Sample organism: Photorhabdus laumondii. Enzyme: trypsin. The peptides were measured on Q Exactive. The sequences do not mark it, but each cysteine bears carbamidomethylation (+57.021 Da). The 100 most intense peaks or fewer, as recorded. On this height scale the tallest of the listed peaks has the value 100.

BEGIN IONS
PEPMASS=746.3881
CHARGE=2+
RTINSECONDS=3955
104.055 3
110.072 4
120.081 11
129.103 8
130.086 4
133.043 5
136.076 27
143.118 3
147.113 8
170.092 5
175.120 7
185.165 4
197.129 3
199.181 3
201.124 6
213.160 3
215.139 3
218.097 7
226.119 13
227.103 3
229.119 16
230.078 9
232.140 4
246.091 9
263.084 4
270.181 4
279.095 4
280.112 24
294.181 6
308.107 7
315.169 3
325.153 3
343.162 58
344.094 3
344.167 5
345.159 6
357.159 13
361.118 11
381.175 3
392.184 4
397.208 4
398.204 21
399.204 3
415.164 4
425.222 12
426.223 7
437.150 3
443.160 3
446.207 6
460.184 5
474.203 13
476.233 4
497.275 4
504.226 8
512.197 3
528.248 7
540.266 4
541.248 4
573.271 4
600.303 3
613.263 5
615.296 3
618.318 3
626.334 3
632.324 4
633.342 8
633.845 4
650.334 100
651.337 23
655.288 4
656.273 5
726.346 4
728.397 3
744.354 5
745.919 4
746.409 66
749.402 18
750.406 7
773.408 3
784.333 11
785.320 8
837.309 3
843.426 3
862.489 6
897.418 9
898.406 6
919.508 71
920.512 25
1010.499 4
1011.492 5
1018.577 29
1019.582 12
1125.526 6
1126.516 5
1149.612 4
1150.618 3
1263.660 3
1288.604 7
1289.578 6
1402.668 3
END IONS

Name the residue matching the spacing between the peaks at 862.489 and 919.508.
Difference 57.019, in line with glycine (G) (residue mass 57.021).

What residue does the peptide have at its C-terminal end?
K = lysine.

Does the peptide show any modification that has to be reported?
None to report.

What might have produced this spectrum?
LDNMVGLVPQMFK
P(correct): 0.99
Alternatives: -

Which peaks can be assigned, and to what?
147.113 y1 | 294.181 y2 | 425.222 y3 | 650.334 y5 | 749.402 y6 | 862.489 y7 | 919.508 y8 | 1018.577 y9 | 1149.612 y10 | 1263.660 y11 | 229.119 b2 | 343.162 b3 | 474.203 b4 | 573.271 b5 | 129.103 y1-H2O | 130.086 y1-NH3 | 325.153 b3-H2O | 613.263 b6-NH3 | 726.346 b7-NH3 | 201.124 a2 | 315.169 a3 | 446.207 a4 | 185.165 int LV-CO | 197.129 int VP | 213.160 int LV | 218.097 int NM-CO | 226.119 int PQ | 230.078 int DN | 246.091 int NM | 270.181 int VGL | 345.159 int NMV | 357.159 int PQM | 361.118 int DNM | 460.184 int DNMV | 504.226 int PQMF | 104.055 imm(M) | 120.081 imm(F) | 344.167 b3 isotope | 426.223 y3 isotope | 651.337 y5 isotope | 750.406 y6 isotope | 920.512 y8 isotope | 1019.582 y9 isotope | 1150.618 y10 isotope

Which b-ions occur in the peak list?
b2, b3, b4 and b5.

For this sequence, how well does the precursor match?
The m/z calculates to 746.3885, so the error is -0.6 ppm.

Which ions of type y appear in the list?
y1, y2, y3, y5, y6, y7, y8, y9, y10 and y11.

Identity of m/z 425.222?
At m/z 425.222 the ion is y3, which denotes the last 3 residues (MFK), charge 1+.